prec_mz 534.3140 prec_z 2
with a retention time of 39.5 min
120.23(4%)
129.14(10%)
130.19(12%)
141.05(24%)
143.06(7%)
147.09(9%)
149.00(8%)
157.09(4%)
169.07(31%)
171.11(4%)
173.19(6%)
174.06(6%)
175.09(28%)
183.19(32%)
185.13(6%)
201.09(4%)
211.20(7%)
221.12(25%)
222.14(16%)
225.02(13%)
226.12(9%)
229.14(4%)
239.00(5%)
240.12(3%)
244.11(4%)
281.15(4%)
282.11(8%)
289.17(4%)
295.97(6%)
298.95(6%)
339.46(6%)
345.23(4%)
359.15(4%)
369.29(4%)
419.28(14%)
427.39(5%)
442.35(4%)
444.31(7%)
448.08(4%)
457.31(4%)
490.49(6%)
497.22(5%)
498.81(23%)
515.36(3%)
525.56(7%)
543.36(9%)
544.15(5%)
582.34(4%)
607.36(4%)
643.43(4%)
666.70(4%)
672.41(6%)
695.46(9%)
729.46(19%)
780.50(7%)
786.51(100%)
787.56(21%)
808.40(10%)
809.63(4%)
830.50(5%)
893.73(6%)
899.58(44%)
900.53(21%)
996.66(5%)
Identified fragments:
y1: 175.09
y3: 345.23
y4: 444.31
y5: 543.36
y6: 672.41
y7: 729.46
y8: 786.51
y9: 899.58
y10: 996.66
y10++: 498.81
b2: 169.07
b3: 282.11
y1-H2O: 157.09
a2: 141.05
a8: 695.46
y8 iso1: 787.56
y9 iso1: 900.53
Call: APIGGEVVAVR (99%)
PTMs: none
Calculated monoisotopic mass: 1066.6135 Da
Error: -0.0 ppm
Intensity explained: 52%
Cleavages seen: 9 of 10
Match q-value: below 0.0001
Source protein: Phosphatidylserine decarboxylase proenzyme (psd, A0QQS6)
Residues: 122-132
Protein's organism: Mycolicibacterium smegmatis
Order not shown by the fragments: A9-V10

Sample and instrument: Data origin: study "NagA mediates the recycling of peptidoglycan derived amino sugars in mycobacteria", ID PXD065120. Taxonomy: Mycolicibacterium smegmatis. Sample details: material: whole cells; medium: Middlebrook 7H9; time: mid-exponential phase (OD600 0.8); genotype: wild type. Digest: trypsin. Instrument | Orbitrap Fusion. Expect fragment mass errors of up to 0.5 m/z.